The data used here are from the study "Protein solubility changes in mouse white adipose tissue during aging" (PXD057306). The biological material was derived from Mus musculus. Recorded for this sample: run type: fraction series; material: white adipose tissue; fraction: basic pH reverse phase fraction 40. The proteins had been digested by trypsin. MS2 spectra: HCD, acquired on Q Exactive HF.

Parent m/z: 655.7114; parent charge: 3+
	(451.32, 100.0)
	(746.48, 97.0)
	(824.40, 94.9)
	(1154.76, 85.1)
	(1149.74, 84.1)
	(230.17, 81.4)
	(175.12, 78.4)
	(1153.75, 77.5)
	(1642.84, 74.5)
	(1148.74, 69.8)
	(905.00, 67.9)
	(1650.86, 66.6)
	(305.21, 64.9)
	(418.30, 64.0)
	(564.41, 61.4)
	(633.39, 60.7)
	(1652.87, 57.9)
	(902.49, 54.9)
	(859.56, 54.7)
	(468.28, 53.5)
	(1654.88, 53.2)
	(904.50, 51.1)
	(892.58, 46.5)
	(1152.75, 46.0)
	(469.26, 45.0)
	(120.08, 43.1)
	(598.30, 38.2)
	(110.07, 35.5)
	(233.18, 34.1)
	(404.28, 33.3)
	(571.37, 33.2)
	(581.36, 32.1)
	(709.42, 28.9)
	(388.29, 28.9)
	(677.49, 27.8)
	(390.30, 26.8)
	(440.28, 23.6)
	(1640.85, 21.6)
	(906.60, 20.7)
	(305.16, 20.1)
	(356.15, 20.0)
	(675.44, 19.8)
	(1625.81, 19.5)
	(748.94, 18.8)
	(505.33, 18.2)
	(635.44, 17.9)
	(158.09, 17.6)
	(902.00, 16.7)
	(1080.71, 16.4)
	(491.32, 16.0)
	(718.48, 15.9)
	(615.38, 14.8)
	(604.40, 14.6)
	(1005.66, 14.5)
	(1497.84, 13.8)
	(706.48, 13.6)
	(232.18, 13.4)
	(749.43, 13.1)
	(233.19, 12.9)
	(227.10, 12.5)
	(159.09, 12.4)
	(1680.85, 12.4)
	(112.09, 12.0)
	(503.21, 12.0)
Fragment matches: y6 = 824.40, y1 = 175.12, whole tag = 305.21, b1 = 468.28, y3 = 469.26, Imm-F = 120.08, y4 = 598.30, b4++ = 571.37, b2 = 581.36, b3 = 709.42, a1 = 440.28, y2-NH3 = 305.16, int(PEE) = 356.15, b7++ = 748.94, y1-NH3 = 158.09, y9 = 1497.84, y9++ = 749.43, Imm-R-NH3 = 112.09, int(PEEF) = 503.21
Assignment: (tmtpro)-YIQK(tmtpro)PEEFFR
Confidence: near certain, 99%
Modifications: a TMTpro tag on the N-terminus and a TMTpro tag on K4
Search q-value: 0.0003
Protein's organism: Mus musculus
Measured neutral mass: 1964.112 Da